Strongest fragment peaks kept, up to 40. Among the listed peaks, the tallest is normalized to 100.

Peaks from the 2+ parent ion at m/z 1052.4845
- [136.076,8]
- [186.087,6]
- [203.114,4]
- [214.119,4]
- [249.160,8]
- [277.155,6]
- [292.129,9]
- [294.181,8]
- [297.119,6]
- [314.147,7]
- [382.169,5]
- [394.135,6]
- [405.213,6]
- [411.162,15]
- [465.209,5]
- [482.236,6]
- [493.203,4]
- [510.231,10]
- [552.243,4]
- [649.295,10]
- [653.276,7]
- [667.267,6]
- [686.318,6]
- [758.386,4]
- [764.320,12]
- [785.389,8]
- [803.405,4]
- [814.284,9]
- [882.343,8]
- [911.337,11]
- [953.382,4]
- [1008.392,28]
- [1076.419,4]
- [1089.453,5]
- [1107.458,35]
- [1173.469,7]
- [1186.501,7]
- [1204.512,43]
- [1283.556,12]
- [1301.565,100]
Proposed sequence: LYQGQGGVPPPGAGGDDEDFK (confidence 90%)
Calculated monoisotopic mass: 2102.9545 Da; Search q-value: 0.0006; Neutral mass: 2102.954 Da; Residues the ladder does not order: L1-Y2, G4-V8, P11-G12, G14-D16, D17-D19, F20-K21
Identified fragments:
m/z 294.181: y2+
m/z 653.276: y5+
m/z 882.343: y8+
m/z 953.382: y9+
m/z 1107.458: y11+
m/z 1204.512: y12+
m/z 1301.565: y13+
m/z 277.155: b2+
m/z 405.213: b3+
m/z 803.405: b8+
m/z 1089.453: y11-H2O+
m/z 1186.501: y12-H2O+
m/z 1283.556: y13-H2O+
m/z 785.389: b8-H2O+
m/z 249.160: a2+
m/z 186.087: QG internal
m/z 214.119: GGV internal
m/z 292.129: YQ internal
m/z 314.147: QGQ internal
m/z 136.076: immonium Y

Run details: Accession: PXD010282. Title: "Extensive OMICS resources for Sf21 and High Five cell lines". The study covers Spodoptera frugiperda and Trichoplusia ni. Conditions of this sample: strain: Sf21; material: cells; extract: tryptic peptides, high pH reversed-phase prefractionated; method: MaxQuant Andromeda peak list, HCD FTMS. Peptides were generated by digestion with trypsin. Processing: isotope clusters collapsed and converted to charge 1; other peaks left as measured.